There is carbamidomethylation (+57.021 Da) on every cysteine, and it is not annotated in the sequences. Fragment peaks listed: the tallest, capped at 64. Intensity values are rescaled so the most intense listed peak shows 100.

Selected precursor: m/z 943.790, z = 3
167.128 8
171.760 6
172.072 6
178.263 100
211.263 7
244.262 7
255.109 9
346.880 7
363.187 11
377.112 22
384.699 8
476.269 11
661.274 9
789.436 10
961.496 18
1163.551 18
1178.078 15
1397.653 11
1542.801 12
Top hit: NGTTTACYFGTLHTDSSLLLAEITDK [60%]; alternatively another sequence or form [40%]
Labelled peaks: 363.19 y3, 476.27 y4, 789.44 y7, 1542.80 y14, 1178.08 y21^2, 172.07 b2, 255.11 b3-H2O
Further peaks fit a co-eluting peptide: TCDISFSDPDDLLNFK/2 at m/z 943.93, with 377.11 b3, 961.50 y8, 1163.55 y10, 1397.65 y12

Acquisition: The sample: organism: Papio (baboon). The sample was digested using trypsin. Spectra were acquired by HCD fragmentation; the instrument was Orbitrap Fusion Lumos.